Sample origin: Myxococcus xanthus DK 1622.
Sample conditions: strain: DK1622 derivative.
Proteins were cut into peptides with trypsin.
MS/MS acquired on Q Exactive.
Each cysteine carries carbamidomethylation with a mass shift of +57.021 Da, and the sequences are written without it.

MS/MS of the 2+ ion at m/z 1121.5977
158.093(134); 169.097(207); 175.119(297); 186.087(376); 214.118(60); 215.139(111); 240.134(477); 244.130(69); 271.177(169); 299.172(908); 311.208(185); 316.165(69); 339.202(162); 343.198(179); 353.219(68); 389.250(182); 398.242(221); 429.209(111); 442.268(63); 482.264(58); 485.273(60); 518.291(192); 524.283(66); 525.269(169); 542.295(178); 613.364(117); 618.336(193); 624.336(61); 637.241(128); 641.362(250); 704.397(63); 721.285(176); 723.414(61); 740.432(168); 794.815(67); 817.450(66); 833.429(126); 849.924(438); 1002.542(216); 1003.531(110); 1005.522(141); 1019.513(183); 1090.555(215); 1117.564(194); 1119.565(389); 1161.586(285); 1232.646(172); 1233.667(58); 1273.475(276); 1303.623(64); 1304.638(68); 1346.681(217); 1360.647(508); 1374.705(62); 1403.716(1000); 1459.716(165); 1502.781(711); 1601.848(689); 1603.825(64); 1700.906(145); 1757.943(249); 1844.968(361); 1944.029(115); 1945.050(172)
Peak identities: 158.093 (a2), 175.119 (y1), 186.087 (b2), 215.139 (internal LT), 244.130 (internal VSG), 271.177 (a3), 299.172 (b3), 343.198 (internal VSGV), 389.250 (y3), 398.242 (b4), 485.273 (b5), 518.291 (y4), 524.283 (b6-H2O), 525.269 (b6-NH3), 542.295 (b6), 613.364 (a7), 624.336 (b7-NH3), 641.362 (b7), 704.397 (y6), 723.414 (b8-NH3), 740.432 (b8), 833.429 (y7), 1005.522 (y9), 1119.565 (y10), 1232.646 (y11), 1346.681 (y12), 1403.716 (y13), 1502.781 (y14), 1601.848 (y15), 1700.906 (y16), 1757.943 (y17), 1844.968 (y18), 1944.029 (y19)
What it could be:
  NAIVSGVVVGNINATESVELTR [probable]
Modified residues: none | Formula: C95H164N28O34 | Calculated mass: 2241.1965 Da | Intensity explained: 62% | Cleavages seen: 17 of 21 | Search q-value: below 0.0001 | From protein: Bactofilin BacP (bacP, Q1D3H2) | Location: 66-87 | Organism: Myxococcus xanthus | Residues the ladder does not order: N1-A2, A14-T15, S17-V18, L20-T21